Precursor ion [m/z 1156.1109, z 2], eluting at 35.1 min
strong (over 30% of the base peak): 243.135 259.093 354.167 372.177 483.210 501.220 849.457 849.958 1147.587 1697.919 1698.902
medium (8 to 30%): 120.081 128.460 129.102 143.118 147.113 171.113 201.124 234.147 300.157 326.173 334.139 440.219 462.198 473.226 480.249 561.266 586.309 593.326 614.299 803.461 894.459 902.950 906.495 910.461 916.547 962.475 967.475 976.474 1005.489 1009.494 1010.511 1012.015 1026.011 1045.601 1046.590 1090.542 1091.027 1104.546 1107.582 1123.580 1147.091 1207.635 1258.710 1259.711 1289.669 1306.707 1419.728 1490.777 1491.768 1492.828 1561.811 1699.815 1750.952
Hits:
1) EEIEIPENVNVEINGSTVVVK 90%
Mods: none | Chemical formula: C100H167N25O37 | Monoisotopic mass: 2310.1955 Da | Bond coverage: 9 of 20 | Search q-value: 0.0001 | Protein match: Large ribosomal subunit protein uL6 (rpl6, Q6LXD7) | Organism: Methanococcus maripaludis | Order not shown by the fragments: P6-V9, N10-V11, N14-V20
Assigned peaks:
  501.220 b4
  1697.919 y16
  849.958 y16^2 M+1
  1147.587 p-17^2
  354.167 b3-18
  372.177 b3
  849.457 y16^2
  483.210 b4-18
  259.093 b2
  1147.091 p-18^2
  1045.601 y10
  129.102 y1-18
  1259.711 y12 M+1
  1258.710 y12
  614.299 b5
  586.309 a5
  916.547 y9
  803.461 y8
  147.113 y1
  473.226 a4

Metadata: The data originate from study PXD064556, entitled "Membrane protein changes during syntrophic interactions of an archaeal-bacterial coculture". The study's record names Nitratidesulfovibrio vulgaris str. Hildenborough and Methanococcus maripaludis S2. Recorded for this sample: treatment: monoculture; material: whole cells; medium: CCMA medium, anaerobic, 37 °C; time: stationary phase. Digested with trypsin. MS instrument: Orbitrap Exploris 480 | fragmentation: HCD.